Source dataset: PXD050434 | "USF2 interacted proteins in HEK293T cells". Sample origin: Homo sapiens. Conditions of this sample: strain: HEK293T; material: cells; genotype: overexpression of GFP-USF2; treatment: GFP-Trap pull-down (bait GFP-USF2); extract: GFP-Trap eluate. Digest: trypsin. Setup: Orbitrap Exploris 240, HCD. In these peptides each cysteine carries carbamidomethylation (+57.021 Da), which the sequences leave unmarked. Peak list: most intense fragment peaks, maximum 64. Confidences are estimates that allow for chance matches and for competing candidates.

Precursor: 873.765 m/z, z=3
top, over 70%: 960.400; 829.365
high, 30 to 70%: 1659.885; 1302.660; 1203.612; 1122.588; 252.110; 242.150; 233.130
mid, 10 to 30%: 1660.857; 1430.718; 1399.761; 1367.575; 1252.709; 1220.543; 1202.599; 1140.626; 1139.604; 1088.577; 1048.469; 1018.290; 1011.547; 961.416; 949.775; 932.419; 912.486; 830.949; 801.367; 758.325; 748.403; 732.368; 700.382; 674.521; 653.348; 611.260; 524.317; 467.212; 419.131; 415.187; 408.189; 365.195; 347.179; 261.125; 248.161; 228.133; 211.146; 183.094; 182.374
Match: HNIMDFAMPYFIQVMKEYLTK - high
PTMs: none; Chemical formula: C122H183N27O31S3; Calculated monoisotopic mass: 2618.2735 Da; Explained intensity: 68%; Bond coverage: 14 of 20; Stretches of unproven order: H1-N2, M4-D5, P9-Y10, M15-K16, Y18-L19, T20-K21
Assignments: b7 = 829.365; b8 = 960.400; y13 = 1659.885; b2 = 252.110; int PY-CO = 233.130; int IQ = 242.150; y9-NH3 = 1122.588; y8 = 1011.547; b5 = 611.260; b6 = 758.325; b10 = 1220.543; b11 = 1367.575; y4 = 524.317; y9 = 1139.604; y10 = 1252.709; y2 = 248.161; int PYF = 408.189; a7 = 801.367; y11 = 1399.761; y7 = 912.486; int NI = 228.133; int PY = 261.125; int PYFIQV = 748.403; b7++ = 415.187; y11++ = 700.382; b3 = 365.195; b3-H2O = 347.179; y5 = 653.348